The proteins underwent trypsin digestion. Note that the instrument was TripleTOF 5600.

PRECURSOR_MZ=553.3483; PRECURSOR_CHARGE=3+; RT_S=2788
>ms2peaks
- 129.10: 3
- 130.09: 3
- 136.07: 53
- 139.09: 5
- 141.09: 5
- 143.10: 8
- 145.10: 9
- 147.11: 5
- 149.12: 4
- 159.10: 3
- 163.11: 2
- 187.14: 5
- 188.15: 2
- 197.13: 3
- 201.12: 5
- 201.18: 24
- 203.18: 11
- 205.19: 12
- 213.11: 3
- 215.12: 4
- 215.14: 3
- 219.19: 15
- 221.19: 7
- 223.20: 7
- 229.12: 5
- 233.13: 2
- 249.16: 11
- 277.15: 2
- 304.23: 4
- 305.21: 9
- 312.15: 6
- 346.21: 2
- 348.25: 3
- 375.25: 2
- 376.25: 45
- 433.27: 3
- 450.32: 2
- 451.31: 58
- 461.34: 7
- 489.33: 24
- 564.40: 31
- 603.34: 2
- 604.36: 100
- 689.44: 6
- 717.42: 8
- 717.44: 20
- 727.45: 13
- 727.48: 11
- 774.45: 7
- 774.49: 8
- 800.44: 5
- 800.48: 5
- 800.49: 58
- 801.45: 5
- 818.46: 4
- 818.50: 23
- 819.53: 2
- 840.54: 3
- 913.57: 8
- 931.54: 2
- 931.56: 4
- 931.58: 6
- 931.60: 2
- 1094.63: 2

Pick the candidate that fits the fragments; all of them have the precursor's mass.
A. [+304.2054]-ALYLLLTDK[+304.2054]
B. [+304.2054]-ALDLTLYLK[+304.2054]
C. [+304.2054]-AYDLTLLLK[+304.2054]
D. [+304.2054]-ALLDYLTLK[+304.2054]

(B)

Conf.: firm, 99%
Annotated peaks:
604.36 b3
451.31 y1
136.07 imm. Y
376.25 b1
564.40 y2
489.33 b2
818.50 b5
717.44 b4
249.16 internal-LY-28
727.48 y3
305.21 whole tag
913.57 b6-18
461.34 a2
931.58 b6
689.44 a4
201.12 internal-LD-28
229.12 internal-LD
800.48 b5-18
187.14 internal-LT-28
197.13 internal-LT-18
840.54 y4
348.25 a1
215.14 internal-LT
1094.63 b7
277.15 internal-LY